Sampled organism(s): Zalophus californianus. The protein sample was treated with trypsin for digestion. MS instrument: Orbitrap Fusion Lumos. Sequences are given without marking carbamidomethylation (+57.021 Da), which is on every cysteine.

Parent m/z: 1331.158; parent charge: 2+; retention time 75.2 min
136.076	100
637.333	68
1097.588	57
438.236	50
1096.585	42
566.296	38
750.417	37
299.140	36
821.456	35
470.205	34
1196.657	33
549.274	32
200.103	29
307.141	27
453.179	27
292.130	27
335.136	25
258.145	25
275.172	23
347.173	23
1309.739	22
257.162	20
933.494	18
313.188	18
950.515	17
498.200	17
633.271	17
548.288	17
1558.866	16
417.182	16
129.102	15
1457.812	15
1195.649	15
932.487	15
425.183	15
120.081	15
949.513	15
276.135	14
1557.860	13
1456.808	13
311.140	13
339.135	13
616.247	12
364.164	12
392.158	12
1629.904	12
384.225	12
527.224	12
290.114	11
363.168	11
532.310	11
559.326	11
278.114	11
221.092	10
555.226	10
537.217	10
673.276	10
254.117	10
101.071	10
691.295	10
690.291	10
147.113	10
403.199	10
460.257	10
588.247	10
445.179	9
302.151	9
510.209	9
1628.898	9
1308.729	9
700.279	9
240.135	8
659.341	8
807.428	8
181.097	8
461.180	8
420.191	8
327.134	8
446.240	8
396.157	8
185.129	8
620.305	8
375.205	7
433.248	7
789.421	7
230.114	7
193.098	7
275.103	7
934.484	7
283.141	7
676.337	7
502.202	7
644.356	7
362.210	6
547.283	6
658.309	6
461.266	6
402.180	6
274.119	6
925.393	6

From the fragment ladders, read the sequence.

The precursor at m/z 1331.158 with charge 2+ has a neutral mass of 2660.301 Da.

Starting from water plus a proton (19.018), the y series reads from the C-terminus:
y1 147.113: +128.095 = K
y2 275.172: +128.059 = Q
y3 438.236: +163.064 = Y
y4 566.296: +128.060 = Q
y5 637.333: +71.037 = A
y6 750.417: +113.084 = L/I
y7 821.456: +71.039 = A
y8 949.513: +128.057 = Q
y9 1096.585: +147.072 = F
y10 1195.649: +99.064 = V
y11 1308.729: +113.080 = L/I
What remains between the final y ion and the whole peptide (MH+)? 1352.58 = a gap, left open

Stepping through the b ions from the N-terminus, beginning from a proton (1.007):
b2 327.134: +326.127 = tentatively Y + Y
b ion 498.200: +171.066 = tentatively G + N, order unknown

Between the cleavages of b 498.200 and y 1308.729, by the precursor mass: 855.39 = a gap, left open

That gives [gap 326.127][gap 171.066][gap 855.39]LVFQALAQYQK; these steps do not settle the rest. L stands for leucine or isoleucine, which have the same mass.

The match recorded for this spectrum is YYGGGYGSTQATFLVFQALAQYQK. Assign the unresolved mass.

326.127 = YY (calculated 326.127)
171.066 = GGG (calculated 171.064)
855.39 = YGSTQATF (calculated 855.376)
Whole peptide: calculated 2660.291 Da, measured 2660.301.

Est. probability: 0.99
Labelled peaks:
m/z 136.08: immonium Y
m/z 637.33: y5
m/z 1097.59: y9 iso1
m/z 438.24: y3
m/z 1096.59: y9
m/z 566.30: y4
m/z 750.42: y6
m/z 299.14: a2
m/z 821.46: y7
m/z 470.21: a5
m/z 549.27: y4-NH3
m/z 335.14: int(YGGG)
m/z 258.15: y2-NH3
m/z 275.17: y2
m/z 347.17: int(FQA)
m/z 257.16: y2-H2O
m/z 313.19: int(QAL)
m/z 950.52: y8 iso1
m/z 498.20: b5
m/z 548.29: y4-H2O
m/z 129.10: y1-H2O
m/z 1195.65: y10
m/z 932.49: y8-NH3
m/z 120.08: immonium F
m/z 949.51: y8
m/z 384.23: int(QALA)
m/z 363.17: int(AQY)
m/z 278.11: int(YGG)
m/z 101.07: immonium Q
m/z 147.11: y1
m/z 460.26: int(FQAL)
m/z 1308.73: y11
m/z 700.28: b7-H2O
m/z 420.19: int(QYQ)
m/z 327.13: b2
m/z 446.24: int(VFQA)
m/z 620.31: y5-NH3
m/z 375.21: int(VFQ)
m/z 433.25: int(ATFL)
m/z 362.21: int(TFL)